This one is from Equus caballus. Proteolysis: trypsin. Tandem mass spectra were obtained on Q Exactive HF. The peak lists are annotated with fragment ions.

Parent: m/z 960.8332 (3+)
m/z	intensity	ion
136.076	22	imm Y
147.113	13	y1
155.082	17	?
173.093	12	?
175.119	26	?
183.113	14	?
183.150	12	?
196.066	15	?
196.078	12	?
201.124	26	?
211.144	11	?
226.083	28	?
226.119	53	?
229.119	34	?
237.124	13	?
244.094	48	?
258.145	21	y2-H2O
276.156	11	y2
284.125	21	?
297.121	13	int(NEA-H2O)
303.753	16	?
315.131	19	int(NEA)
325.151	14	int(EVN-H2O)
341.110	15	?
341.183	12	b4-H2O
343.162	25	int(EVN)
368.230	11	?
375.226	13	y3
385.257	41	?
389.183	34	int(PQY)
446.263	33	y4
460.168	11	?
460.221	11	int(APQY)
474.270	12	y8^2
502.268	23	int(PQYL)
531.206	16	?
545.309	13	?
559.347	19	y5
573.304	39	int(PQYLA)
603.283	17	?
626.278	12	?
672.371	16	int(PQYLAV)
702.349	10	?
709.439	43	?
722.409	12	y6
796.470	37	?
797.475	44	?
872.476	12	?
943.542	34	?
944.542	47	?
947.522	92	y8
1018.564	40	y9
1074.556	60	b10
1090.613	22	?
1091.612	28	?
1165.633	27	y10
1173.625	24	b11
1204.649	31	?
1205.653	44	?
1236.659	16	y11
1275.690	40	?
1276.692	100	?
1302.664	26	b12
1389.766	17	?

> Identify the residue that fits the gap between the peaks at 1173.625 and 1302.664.
Subtraction gives 129.039, which matches the residue mass of glutamate (E) (129.043).

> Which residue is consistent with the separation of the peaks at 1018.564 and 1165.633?
That is a gap of 147.069, so it matches phenylalanine (F) (residue mass 147.068).

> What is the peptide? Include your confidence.
TGLSLKDMDLVEVNEAFAPQYLAVEK, high

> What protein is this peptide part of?
Mitochondrial 3-ketoacyl-CoA thiolase-like protein (ACAA2, K9K2H8), residues 307 to 332.